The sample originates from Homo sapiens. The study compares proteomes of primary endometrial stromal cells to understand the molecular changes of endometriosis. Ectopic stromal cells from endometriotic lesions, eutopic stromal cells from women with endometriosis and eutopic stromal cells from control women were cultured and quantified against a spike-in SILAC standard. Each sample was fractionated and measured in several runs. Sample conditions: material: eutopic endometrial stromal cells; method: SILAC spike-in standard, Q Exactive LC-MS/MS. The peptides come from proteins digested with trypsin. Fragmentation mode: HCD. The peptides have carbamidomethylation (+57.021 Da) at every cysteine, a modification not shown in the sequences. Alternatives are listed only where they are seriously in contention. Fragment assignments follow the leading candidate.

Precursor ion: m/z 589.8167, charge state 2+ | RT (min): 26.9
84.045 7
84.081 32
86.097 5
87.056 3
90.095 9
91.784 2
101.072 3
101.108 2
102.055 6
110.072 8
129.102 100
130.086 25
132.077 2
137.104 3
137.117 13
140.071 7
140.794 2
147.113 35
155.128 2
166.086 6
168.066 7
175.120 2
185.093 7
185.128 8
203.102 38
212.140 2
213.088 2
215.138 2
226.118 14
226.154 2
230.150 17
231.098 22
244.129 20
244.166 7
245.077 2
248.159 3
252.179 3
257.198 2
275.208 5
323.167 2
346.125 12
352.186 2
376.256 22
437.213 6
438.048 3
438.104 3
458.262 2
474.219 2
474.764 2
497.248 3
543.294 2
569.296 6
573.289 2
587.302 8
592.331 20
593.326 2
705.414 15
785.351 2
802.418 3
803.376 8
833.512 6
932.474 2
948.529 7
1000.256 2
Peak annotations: {"y1-18": 129.10, "a2": 203.10, "y1": 147.11, "K-17 immonium": 84.08, "y1-17": 130.09, "b2": 231.10, "y3": 376.26, "DK internal": 244.13, "y5": 592.33, "TK internal": 230.15, "y6": 705.41, "b3": 346.13, "b5": 587.30, "b7": 803.38, "y8": 948.53, "E-18 immonium": 84.05, "b5-18": 569.30, "y7": 833.51, "E immonium": 102.06, "y2": 275.21, "L/I immonium": 86.10, "K immonium": 101.11, "TK-18 internal": 212.14, "b4": 474.22, "DKIT internal": 458.26, "b2-18": 213.09, "y2-18": 257.20, "IT internal": 215.14, "ED internal": 245.08}
Peptide call: TEDKITDTKK
Estimated confidence: almost certain
Formula: C49H87N13O20 | Source protein: Serine/threonine-protein kinase WNK1 (WNK1, Q9H4A3) | Location: 1963-1972 | Organism: Homo sapiens | Neutral mass: 1177.619 Da